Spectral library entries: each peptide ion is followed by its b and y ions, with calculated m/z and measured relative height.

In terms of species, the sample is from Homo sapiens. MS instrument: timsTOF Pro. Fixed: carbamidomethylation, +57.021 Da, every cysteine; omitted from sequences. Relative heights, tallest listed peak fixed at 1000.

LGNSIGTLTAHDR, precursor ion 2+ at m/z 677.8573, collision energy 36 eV
285.156|166 b3
372.188|280 b4
427.205|174 y3
498.242|254 y4
542.293|269 b6
599.290|446 y5
712.374|306 y6
756.425|277 b8
813.421|214 y7
870.443|1000 y8
983.527|211 y9
1070.559|289 y10
1241.623|29 y12

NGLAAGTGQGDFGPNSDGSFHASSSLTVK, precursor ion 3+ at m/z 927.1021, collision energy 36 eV
285.156|453 b3
356.193|615 b4
585.299|404 b7
668.331|441 y13(2+)
721.409|273 y7
770.379|410 b9
827.401|795 b10
845.905|348 y17(2+)
919.439|1000 y18(2+)
976.953|627 y19(2+)
1005.464|329 y20(2+)
1069.493|460 y21(2+)
1098.004|404 y22(2+)
1148.527|484 y23(2+)
1177.038|329 y24(2+)
1212.557|522 y25(2+)
1248.075|478 y26(2+)

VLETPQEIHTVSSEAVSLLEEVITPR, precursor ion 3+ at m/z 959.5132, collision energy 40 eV
342.202|763 b3
373.219|794 y3
443.250|710 b4
486.303|641 y4
714.414|595 y6
797.404|573 b7
843.457|656 y7
860.941|206 b16(2+)
904.457|656 b17(2+)
956.541|565 y8
960.999|618 b18(2+)
1017.541|1000 b19(2+)
1146.584|885 b21(2+)
1148.595|603 b10
1156.657|382 y10
1217.645|611 y22(2+)

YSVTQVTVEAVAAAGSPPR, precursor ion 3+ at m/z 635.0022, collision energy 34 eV
251.103|374 b2
369.224|409 y3
513.272|1000 y11(2+)
513.278|217 y5
579.277|276 b5
584.315|933 y6
655.352|299 y7
678.346|299 b6
726.389|437 y8
779.393|165 b7
825.458|406 y9
1025.537|283 y11
1078.542|209 b10
1225.654|201 y13

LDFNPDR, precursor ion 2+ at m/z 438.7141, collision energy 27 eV
229.118|692 b2
387.199|575 y3
501.242|404 y4
587.282|829 b5
648.310|938 y5
763.337|1000 y6